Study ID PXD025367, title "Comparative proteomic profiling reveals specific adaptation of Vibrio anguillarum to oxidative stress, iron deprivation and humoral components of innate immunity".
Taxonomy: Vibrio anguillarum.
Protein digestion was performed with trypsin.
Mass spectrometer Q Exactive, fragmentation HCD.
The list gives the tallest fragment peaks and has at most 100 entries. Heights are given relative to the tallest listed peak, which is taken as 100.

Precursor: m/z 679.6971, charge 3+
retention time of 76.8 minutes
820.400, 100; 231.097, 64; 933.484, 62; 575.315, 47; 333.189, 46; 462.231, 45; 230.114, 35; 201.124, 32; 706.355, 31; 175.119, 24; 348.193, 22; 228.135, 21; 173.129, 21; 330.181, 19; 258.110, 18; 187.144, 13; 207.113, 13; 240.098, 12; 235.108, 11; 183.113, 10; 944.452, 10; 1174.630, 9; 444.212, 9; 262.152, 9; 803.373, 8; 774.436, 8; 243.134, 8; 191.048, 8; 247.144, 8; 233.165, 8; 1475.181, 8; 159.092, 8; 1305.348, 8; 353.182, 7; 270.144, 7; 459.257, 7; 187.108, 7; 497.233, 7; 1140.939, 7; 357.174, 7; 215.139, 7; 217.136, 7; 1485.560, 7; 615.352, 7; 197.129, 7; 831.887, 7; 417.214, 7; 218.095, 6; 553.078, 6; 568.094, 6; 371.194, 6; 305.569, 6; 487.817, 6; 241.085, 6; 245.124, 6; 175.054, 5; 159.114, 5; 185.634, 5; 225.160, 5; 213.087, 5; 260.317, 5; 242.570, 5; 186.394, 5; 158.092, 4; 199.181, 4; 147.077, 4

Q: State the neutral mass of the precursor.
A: 2036.069 Da, the result of (m/z minus 1.00728) times 3.

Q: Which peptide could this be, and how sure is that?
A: ISFVTSVEQIINMLEASR (confident, 99%)

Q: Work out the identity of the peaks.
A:
158.092 → y1-NH3+
159.114 → internal SV-CO
173.129 → a2+
175.119 → y1+
183.113 → b2-H2O+
187.108 → internal SV
201.124 → b2+
207.113 → internal SF-CO
215.139 → internal LE-CO
228.135 → internal IN
230.114 → internal EQ-CO
235.108 → internal SF
240.098 → internal EQ-H2O
243.134 → internal LE
245.124 → y2-NH3+
247.144 → internal FV
258.110 → internal EQ
262.152 → y2+
330.181 → b3-H2O+
333.189 → y3+
348.193 → b3+
353.182 → internal EQI-H2O
357.174 → internal VEQ
371.194 → internal EQI
444.212 → internal SVEQ
462.231 → y4+
575.315 → y5+
706.355 → y6+
803.373 → y7-NH3+
820.400 → y7+
933.484 → y8+
1174.630 → y10+

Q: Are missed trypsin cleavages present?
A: Missed sites: 0.

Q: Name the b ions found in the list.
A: b2 and b3.